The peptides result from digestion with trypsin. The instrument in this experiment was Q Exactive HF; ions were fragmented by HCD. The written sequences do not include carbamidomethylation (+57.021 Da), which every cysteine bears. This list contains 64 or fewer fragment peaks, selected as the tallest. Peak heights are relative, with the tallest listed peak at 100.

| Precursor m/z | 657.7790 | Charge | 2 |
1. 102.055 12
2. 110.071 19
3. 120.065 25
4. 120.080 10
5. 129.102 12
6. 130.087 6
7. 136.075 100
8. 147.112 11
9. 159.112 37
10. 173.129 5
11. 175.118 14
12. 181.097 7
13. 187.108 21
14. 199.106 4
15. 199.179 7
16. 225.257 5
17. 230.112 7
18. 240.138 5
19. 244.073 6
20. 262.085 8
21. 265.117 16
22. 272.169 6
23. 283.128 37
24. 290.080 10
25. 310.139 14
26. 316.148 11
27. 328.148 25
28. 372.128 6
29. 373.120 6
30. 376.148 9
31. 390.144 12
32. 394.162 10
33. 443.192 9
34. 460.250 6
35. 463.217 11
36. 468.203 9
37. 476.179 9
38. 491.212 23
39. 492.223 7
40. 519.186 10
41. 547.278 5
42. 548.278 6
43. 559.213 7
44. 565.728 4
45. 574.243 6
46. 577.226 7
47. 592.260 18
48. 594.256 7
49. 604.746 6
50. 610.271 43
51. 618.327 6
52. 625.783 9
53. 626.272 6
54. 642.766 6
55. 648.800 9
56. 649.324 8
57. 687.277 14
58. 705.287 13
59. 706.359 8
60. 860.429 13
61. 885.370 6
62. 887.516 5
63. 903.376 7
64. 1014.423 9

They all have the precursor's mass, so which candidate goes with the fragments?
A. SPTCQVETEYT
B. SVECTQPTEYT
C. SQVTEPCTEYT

B
Matching b and y ions: 3 for A, 8 for B and 3 for C.

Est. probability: 0.99
Ions assigned: 120.07 is y1 +T, 283.13 is y2 +Y, 610.27 is y5 +PTE, 187.11 is b2 +SV, 316.15 is b3 +E, 476.18 is b4 +C, 577.23 is b5 +T, 705.29 is b6 +Q, 102.06 is y1-H2O, 265.12 is y2-H2O, 394.16 is y3-H2O, 592.26 is y5-H2O, 559.21 is b5-H2O, 687.28 is b6-H2O, 885.37 is b8-H2O, 1014.42 is b9-H2O, 159.11 is a2, 181.10 is internal PT-H2O, 199.11 is internal PT, 230.11 is internal TQ, 244.07 is internal CT-H2O, 262.09 is internal CT, 290.08 is internal EC, 310.14 is internal PTE-H2O, 328.15 is internal PTE, 390.14 is internal CTQ, 491.21 is internal PTEY, 519.19 is internal ECTQ, 136.08 is imm(Y)